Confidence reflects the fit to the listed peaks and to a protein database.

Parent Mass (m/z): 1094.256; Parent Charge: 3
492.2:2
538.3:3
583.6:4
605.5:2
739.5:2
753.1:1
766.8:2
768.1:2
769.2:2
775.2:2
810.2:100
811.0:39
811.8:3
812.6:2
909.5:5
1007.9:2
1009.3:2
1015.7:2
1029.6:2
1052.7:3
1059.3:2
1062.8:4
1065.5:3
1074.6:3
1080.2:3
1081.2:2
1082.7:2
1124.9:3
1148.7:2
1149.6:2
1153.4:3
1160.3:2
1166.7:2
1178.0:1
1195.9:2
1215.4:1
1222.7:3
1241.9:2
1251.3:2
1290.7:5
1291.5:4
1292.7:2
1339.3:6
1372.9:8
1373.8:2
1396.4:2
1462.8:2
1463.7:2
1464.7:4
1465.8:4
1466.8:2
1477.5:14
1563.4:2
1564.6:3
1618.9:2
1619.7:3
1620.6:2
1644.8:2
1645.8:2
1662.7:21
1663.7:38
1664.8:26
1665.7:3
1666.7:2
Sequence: [TMT6plex]-VYIYLQRPAGIDPTPTLTLTGQDEFSR
Assignment confidence: 90%
Modifications: a TMT 6/10/11-plex tag on the N-terminus
Elemental formula: C146[13C]4H235N36[15N]O45
Calculated monoisotopic mass: 3279.7342 Da
Bond coverage: 5 of 26
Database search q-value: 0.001
From protein: Integrin alpha-5 (Itga5, P11688)
Location: 368-394
Species: Mus musculus
Measured neutral mass: 3279.746 Da
Fragment annotation: y4 at 538.3 | b3 at 605.5 | b12(2+) at 810.2 | y10 at 1153.4 | y13 at 1464.7 | y13+i at 1465.8 | y15-NH3 at 1645.8 | y15 at 1662.7

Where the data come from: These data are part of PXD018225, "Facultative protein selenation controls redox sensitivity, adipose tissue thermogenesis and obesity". Material from Mus musculus was analysed. Digestion enzyme: trypsin. The instrument in this experiment was LTQ Orbitrap Velos; ions were fragmented by CID. Fragments were measured at unit resolution, so match them within 0.5 m/z.